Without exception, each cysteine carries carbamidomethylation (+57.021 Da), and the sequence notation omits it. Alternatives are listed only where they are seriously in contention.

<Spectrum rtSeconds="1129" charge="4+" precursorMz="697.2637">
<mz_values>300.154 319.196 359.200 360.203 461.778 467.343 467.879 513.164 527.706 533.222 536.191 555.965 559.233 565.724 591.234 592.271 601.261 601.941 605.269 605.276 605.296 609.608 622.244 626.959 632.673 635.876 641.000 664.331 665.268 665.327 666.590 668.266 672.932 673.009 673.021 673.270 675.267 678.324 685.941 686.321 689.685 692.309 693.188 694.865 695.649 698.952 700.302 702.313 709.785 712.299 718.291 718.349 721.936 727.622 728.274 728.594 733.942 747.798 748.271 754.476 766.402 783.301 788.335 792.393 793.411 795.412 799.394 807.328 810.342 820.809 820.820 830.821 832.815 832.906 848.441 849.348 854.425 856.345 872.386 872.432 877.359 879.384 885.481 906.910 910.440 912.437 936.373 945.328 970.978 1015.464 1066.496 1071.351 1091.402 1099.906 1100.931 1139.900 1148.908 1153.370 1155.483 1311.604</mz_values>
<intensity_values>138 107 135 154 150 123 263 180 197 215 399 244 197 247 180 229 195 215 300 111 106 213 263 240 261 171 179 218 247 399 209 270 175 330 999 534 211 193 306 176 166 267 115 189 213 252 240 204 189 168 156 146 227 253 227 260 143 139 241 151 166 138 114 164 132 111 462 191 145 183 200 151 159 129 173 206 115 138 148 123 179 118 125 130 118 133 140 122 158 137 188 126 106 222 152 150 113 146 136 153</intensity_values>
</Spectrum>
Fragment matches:
359.200 y3
605.269 y5
692.309 y6
807.328 y7
700.302 b7
559.233 b12(2+)
1091.402 b22(2+)
1148.908 b23(2+)
675.267 y6-NH3
877.359 y8-NH3
820.820 b17-H3PO4(2+)
849.348 b18-H3PO4(2+)
1099.906 b23-H3PO4(2+)
1139.900 b23-H2O(2+)
Assignment: SSDVHSSGSSDAHMDAS[Phospho]GPSDSDMPSR, less likely; or SSDVHSSGS[Phospho]SDAHMDASGPSDSDMPSR, less likely; or SSDVHSSGSS[Phospho]DAHMDASGPSDSDMPSR, less likely; or S[Phospho]SDVHSSGSSDAHMDASGPSDSDMPSR, less likely
The doubt is over which residue is modified.
Precursor neutral mass: 2785.026 Da

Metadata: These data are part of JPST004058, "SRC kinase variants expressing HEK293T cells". Origin (species): Homo sapiens. Conditions of this sample: strain: HEK293T; material: cell lysate; extract: TiO2 phosphopeptide enrichment. Digestion was done with trypsin.